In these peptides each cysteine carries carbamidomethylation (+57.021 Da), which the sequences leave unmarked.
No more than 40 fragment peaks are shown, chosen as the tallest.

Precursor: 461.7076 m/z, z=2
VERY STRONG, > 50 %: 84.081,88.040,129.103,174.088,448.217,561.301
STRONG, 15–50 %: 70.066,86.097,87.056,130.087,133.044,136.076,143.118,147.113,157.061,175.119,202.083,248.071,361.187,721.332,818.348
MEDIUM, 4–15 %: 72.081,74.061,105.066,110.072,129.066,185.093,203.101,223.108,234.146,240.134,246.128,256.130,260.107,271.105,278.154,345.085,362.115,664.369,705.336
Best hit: NSCISGER (very strong)
Modifications: only the fixed ones; Theoretical neutral mass: 921.3974 Da; Precursor error: +3.5 ppm; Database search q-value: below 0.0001; Neutral mass: 921.401 Da; Residues the ladder does not order: N1-S2, G6-E7
Ion assignments:
immonium L/I 86.10
a1 87.06
immonium C(cam) 133.04
a2 174.09
y1 175.12
b2 202.08
internal-SC 248.07
b3-NH3 345.09
y3 361.19
b3 362.12
y4 448.22
y5 561.30
y6 721.33

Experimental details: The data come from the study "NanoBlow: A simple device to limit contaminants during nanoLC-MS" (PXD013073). Sample: Mus musculus. Sample conditions: material: brain tryptic digest; dose: 100 ng peptide injected. Enzymatic digestion was performed using trypsin. Fragmentation: HCD; instrument: Q Exactive.